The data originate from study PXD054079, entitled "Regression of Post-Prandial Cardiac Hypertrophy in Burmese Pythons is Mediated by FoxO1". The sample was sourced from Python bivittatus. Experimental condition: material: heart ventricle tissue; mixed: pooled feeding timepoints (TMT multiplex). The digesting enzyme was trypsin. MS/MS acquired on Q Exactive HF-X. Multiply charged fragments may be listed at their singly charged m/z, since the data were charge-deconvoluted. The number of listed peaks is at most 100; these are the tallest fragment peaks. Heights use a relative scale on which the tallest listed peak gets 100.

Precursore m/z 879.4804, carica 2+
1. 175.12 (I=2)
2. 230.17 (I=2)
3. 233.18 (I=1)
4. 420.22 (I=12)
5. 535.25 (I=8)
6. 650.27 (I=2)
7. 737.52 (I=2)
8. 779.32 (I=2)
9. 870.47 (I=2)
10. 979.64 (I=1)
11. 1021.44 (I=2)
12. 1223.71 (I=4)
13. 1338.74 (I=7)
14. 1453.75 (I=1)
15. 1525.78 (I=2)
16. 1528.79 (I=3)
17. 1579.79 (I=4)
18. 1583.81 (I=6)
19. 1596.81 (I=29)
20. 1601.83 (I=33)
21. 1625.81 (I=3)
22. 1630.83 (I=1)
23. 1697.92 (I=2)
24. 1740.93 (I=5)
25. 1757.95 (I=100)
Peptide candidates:
- [TMTpro]-K[TMTpro]IEEDDASSR (almost certain, 99%)
Calculated monoisotopic mass: 1756.9452 Da
Share of listed intensity explained: 61%
Cleavages seen: 6 of 9
Protein match: Ubiquitin recognition factor in ER-associated degradation protein 1 (UFD1, A0A9F2KU15)
Protein positions: 280-289
Species: Python bivittatus
Measured neutral mass: 1756.946 Da
Order taken from the database: I2-E3, A7-S9
Peak assignments: 175.12 -> y1, 420.22 -> y4, 535.25 -> y5, 650.27 -> y6, 779.32 -> y7, 1021.44 -> y9, 737.52 -> b1, 979.64 -> b3, 1223.71 -> b5, 1338.74 -> b6, 870.47 -> precursor-H2O²⁺, 1757.95 -> precursor